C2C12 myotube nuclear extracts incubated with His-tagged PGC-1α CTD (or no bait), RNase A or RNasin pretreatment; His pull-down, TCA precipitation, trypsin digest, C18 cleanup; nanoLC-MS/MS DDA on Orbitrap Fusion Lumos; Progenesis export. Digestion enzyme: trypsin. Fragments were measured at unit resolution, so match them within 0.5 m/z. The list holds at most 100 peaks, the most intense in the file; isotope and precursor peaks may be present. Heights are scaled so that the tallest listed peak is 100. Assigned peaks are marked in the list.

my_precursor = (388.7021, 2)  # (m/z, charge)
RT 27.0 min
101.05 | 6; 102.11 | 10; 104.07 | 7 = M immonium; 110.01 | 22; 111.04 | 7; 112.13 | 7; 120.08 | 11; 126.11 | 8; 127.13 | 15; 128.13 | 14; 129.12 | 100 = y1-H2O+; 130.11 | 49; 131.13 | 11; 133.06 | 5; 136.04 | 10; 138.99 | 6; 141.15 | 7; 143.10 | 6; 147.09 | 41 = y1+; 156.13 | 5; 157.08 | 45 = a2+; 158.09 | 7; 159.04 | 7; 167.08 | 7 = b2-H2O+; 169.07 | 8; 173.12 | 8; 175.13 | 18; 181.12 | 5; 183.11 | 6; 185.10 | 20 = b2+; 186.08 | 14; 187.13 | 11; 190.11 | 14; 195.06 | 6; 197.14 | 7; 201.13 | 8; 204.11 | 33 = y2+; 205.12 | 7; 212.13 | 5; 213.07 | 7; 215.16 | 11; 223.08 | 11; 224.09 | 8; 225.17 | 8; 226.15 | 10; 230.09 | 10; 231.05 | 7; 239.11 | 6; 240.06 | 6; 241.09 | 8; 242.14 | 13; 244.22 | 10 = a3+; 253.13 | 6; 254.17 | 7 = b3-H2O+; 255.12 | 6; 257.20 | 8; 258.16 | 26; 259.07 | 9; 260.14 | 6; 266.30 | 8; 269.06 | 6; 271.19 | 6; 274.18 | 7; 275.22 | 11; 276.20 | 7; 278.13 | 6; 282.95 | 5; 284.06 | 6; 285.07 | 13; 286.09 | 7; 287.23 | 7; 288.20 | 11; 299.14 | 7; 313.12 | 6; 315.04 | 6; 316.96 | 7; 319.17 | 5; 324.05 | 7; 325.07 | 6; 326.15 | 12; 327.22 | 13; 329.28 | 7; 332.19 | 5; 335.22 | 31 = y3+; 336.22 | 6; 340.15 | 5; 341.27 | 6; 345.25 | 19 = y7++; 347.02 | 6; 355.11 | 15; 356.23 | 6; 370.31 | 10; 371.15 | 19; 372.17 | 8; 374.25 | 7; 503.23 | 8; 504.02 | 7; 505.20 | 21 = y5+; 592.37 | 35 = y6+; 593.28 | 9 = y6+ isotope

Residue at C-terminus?
K = lysine.

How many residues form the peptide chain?
Length: 8 residues.

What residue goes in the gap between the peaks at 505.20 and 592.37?
The gap comes to 87.17. The residue that fits is serine (S), residue mass 87.03.

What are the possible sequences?
SPSGLMGK
P(correct): 0.99

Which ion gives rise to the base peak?
At m/z 129.12: y1-H2O+, corresponding to the last residue (K), charge 1+ after loss of water.

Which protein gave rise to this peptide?
Microtubule-associated protein (Map4, A0A0G2JFH2), residues 740 to 747.

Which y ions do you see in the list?
y1, y2, y3, y5, y6 and y7.

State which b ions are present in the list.
b2.